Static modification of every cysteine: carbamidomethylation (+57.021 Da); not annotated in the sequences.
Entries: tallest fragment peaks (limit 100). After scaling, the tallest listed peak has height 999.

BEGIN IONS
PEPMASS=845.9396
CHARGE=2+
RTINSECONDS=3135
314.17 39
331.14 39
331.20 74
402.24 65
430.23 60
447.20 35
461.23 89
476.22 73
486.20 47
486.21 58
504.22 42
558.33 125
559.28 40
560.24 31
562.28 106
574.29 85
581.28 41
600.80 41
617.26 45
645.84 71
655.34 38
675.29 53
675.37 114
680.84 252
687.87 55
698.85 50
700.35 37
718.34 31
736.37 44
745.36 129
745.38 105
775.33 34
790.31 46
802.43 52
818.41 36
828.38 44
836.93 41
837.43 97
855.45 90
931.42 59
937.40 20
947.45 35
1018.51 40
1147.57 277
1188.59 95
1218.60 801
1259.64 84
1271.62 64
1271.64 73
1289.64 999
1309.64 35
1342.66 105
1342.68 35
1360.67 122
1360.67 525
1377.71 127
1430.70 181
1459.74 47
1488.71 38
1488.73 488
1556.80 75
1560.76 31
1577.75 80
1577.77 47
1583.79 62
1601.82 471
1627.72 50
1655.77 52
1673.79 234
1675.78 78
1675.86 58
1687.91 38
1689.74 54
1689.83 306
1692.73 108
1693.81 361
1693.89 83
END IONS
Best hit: TVSAAKPAEYEAAAQIA [0.99]
Modified residues: none
Monoisotopic mass: 1689.8574 Da
Explained intensity: 54%
Order not fixed by the main ion series: T1-A5, P7-E9
Matched peaks:
mz,ion
331.20,y3
402.24,y4
430.23,b5
558.33,b6
855.45,b9
1018.51,b10
1147.57,b11
574.29,b11^2
1218.60,b12
1289.64,b13
1360.67,b14
680.84,b14^2
1488.73,b15
1601.82,b16
314.17,y3-NH3
655.34,y7-H2O
818.41,y8-H2O
947.45,y9-H2O
600.80,b12-H2O^2
1271.62,b13-H2O
1342.66,b14-H2O
836.93,p-H2O^2
837.43,p-NH3^2

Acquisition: Enzyme used for proteolysis: trypsin. Spectra were acquired on timsTOF HT.